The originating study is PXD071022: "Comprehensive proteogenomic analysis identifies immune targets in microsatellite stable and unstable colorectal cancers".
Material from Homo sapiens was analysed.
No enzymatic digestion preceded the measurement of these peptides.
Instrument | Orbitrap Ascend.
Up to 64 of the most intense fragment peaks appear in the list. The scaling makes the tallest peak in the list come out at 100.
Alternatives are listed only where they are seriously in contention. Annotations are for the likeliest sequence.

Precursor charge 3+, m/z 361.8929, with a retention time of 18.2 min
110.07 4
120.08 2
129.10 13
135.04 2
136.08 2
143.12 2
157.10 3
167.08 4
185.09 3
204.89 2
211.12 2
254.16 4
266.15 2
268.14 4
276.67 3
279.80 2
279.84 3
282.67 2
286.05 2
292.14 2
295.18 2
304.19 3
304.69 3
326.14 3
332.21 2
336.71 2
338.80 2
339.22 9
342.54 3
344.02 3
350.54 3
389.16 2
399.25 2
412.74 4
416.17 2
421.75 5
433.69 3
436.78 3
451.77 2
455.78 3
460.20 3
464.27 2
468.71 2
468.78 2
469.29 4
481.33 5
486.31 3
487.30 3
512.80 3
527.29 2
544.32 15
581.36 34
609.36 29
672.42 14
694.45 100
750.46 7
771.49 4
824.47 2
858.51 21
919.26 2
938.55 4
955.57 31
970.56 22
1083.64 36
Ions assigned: 487.30 y4, 544.32 y5 +G, 672.42 y6 +K, 336.71 y6++, 771.49 y7 +V, 858.51 y8 +S, 955.57 y9 +P, 157.10 b3++ +KPS, 527.29 y5-NH3, 938.55 y9-NH3, 469.29 y9-H2O++, 295.18 b3-H2O
Top candidate: KPSVKGRAQL - confident
Mods: none
Molecular formula: C47H86N16O13
Calculated mass: 1082.6560 Da
Mass error: +0.8 ppm
Matched intensity: 22%
Cleavages seen: 6 of 9
Protein: T-complex protein 1 subunit zeta (CCT6A, P40227)
Protein positions: 426-435
Protein's organism: Homo sapiens
Measured neutral mass: 1082.657 Da